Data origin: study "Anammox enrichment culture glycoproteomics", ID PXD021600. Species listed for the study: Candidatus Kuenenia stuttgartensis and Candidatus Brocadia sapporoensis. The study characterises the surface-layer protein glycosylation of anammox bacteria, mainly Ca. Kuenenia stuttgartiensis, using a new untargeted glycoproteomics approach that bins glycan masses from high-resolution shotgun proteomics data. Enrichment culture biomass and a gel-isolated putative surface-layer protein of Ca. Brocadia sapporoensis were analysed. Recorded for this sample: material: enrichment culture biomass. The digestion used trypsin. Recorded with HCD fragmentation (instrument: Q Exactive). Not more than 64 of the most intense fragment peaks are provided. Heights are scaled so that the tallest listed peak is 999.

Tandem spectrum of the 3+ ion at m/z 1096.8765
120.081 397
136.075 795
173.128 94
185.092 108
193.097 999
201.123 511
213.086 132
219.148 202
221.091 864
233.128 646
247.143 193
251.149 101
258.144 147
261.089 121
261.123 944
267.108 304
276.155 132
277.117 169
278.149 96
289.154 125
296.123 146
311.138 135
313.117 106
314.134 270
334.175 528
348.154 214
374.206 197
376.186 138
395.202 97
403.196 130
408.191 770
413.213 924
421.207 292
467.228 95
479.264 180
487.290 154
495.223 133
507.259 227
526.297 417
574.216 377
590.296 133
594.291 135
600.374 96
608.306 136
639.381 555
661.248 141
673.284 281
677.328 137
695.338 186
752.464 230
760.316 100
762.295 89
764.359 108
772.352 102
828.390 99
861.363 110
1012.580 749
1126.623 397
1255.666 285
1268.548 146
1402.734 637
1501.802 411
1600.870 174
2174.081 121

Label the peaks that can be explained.
276.16 [y2], 413.21 [y3], 526.30 [y4], 639.38 [y5], 752.46 [y6], 1012.58 [y8], 1126.62 [y9], 1255.67 [y10], 1402.73 [y11], 1501.80 [y12], 1600.87 [y13], 2174.08 [y18], 221.09 [b2], 334.18 [b3], 421.21 [b4], 828.39 [b7], 258.14 [y2-H2O], 395.20 [y3-H2O], 403.20 [b4-H2O], 193.10 [a2], 173.13 [internal-LS-CO], 185.09 [internal-SP], 201.12 [internal-LS], 213.09 [internal-PD], 219.15 [internal-FV-CO], 233.13 [internal-PY-CO], 247.14 [internal-FV], 251.15 [internal-IH], 261.09 [internal-ME], 261.12 [internal-PY], 267.11 [internal-HE], 277.12 [internal-FE], 296.12 [internal-PDT-H2O], 311.14 [internal-YF], 314.13 [internal-PDT], 348.15 [internal-SPY], 374.21 [internal-PYI], 376.19 [internal-VFE], 408.19 [internal-PYF], 487.29 [internal-PYIL], 495.22 [internal-SPYF], 507.26 [internal-PYFV], 574.22 [internal-PDTME], 600.37 [internal-PYILI], 608.31 [internal-PYFVT], 673.28 [internal-PDTMEV], 695.34 [internal-PYFVTS], 120.08 [imm F], 136.08 [imm Y]

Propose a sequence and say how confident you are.
GYLSPYFVTSPDTMEVVFENPYILIHEK
Posterior probability: 99%